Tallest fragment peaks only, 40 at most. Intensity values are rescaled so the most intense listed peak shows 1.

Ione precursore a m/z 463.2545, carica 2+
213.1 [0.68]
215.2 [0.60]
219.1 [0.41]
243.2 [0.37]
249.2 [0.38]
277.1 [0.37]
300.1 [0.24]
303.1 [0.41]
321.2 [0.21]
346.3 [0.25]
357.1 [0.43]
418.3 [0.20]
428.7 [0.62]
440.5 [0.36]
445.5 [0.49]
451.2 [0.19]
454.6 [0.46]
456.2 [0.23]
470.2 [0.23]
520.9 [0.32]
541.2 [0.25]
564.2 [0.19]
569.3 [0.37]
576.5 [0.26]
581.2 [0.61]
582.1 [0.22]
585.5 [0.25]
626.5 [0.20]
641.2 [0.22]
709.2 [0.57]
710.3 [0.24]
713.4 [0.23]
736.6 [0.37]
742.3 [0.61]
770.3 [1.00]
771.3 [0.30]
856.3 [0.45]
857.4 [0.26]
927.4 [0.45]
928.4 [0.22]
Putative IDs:
  RWILGSGH, 99%
Modified residues: none | Elemental formula: C42H64N14O10 | Calculated monoisotopic mass: 924.4930 Da | Explained intensity: 31% | Bonds covered: 5 of 7 | Source protein: Putative exported peptide YydF (yydF, Q45596) | Location: 42-49 | Taxon: Bacillus subtilis | Specificity: one end was not made by the enzyme | Stretches of unproven order: R1-I3
Peak labels: 770.3 b7, 213.1 y2, 454.6 parent-H2O^2, 357.1 y4, 569.3 b4, 771.3 b7+i, 541.2 a4, 300.1 y3, 456.2 b3, 470.2 y5, 713.4 b6, 626.5 b5

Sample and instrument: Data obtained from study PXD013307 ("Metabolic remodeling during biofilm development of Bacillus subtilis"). Sampled organism(s): Bacillus subtilis subsp. subtilis NCIB 3610 = ATCC 6051 = DSM 10. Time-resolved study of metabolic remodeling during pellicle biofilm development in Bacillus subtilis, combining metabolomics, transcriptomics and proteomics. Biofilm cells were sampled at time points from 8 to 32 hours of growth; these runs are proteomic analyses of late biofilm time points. Experimental condition: strain: NCIB 3610; material: pellicle biofilm cells; time: 28 h. The protein sample was treated with trypsin for digestion. The spectra were recorded with HCD fragmentation. Expect fragment mass errors of up to 0.5 m/z.